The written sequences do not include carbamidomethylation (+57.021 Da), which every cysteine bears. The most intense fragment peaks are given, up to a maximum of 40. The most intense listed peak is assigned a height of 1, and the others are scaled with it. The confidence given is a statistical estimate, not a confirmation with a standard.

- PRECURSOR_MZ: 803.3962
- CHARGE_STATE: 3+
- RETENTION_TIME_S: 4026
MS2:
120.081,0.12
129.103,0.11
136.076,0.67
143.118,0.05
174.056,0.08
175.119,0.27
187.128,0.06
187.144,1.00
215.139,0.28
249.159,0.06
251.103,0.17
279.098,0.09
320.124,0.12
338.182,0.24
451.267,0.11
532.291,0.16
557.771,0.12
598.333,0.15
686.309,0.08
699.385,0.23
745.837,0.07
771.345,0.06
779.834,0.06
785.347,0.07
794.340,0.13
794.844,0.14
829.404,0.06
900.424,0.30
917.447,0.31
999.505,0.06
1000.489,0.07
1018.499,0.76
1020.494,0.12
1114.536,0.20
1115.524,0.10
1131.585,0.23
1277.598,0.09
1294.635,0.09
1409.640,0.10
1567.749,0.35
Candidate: TIENKQDAVDYLTW[+31.9898]TFLYR
Confidence in the match: strong, 90%
Mods: dioxidation on W14
Precursor mass error: -1.2 ppm
Matched intensity: 72%
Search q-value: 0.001
Source protein: U5 small nuclear ribonucleoprotein 200 kDa helicase (Snrnp200, Q6P4T2)
Residues: 1744-1762
Protein's organism: Mus musculus
Observed mass: 2407.167 Da
Order not fixed by the main ion series: T1-I2, E3-D7, A8-V9
Peak assignments:
imm F 120.081
imm Y 136.076
y1 175.119
a2 187.144
b2 215.139
DY-CO internal 251.103
DY internal 279.098
TW[+31.9898] internal 320.124
y2 338.182
y3 451.267
b10²⁺ 557.771
y4 598.333
y5 699.385
b7 829.404
y6 917.447
b9 999.505
y7-H2O 1000.489
y7 1018.499
b10 1114.536
y8 1131.585
b11 1277.598
y9 1294.635

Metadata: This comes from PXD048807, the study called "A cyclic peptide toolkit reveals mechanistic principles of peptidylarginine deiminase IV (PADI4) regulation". The sample under study is from Mus musculus. The peptides come from proteins digested with trypsin. Fragment spectra were generated by HCD and measured on Q Exactive.